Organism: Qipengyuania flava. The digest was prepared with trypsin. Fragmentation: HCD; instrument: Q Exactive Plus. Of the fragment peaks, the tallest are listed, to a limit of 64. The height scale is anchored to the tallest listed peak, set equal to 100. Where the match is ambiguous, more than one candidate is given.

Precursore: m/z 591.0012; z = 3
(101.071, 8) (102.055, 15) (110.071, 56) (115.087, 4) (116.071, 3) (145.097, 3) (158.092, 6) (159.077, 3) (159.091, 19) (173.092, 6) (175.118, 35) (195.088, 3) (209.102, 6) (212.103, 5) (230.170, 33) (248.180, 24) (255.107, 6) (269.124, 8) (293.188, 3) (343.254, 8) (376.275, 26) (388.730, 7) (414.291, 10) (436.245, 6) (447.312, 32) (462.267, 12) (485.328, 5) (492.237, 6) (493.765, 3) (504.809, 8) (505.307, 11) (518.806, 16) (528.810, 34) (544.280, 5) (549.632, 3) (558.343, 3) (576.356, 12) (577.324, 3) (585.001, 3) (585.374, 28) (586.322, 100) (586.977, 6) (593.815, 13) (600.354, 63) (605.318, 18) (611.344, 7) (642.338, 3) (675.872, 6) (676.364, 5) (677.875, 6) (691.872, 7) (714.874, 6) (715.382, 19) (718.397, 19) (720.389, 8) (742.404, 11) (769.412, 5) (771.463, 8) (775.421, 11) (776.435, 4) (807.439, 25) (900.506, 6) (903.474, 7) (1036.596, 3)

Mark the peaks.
{"y1 +R": 175.118, "y5": 585.374, "y5++": 293.188, "y7 +SV": 771.463, "y8 +E": 900.506, "y9++ +R": 528.810, "y10++ +D": 586.322, "y13++ +AAD": 714.874, "b1 +[TMT6plex]-L": 343.254, "b2 +A": 414.291, "b3 +A": 485.328, "b4 +D": 600.354, "b5 +D": 715.382, "b6++ +R": 436.245, "b8++ +ES": 544.280, "b9++ +V": 593.815, "b10++ +P": 642.338, "b11++ +V": 691.872, "b12++ +T": 742.404, "y1-NH3": 158.092, "y10-H2O++": 577.324, "precursor-H2O+++": 585.001, "imm E": 102.055, "cleaved tag": 230.170}

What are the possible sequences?
[TMT6plex]-LAADDRESVPVTLR
Chance of being right: 99%
Lower-ranked matches: none close

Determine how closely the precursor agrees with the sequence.
Calculated m/z 591.0019 implies an error of -1.2 ppm.

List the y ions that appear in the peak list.
y1, y5, y7, y8, y9, y10 and y13.

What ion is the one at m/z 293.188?
mz=293.188; ion=y5++; description=the last 5 residues (PVTLR), charge 2+

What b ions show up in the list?
b1, b2, b3, b4, b5, b6, b8, b9, b10, b11 and b12.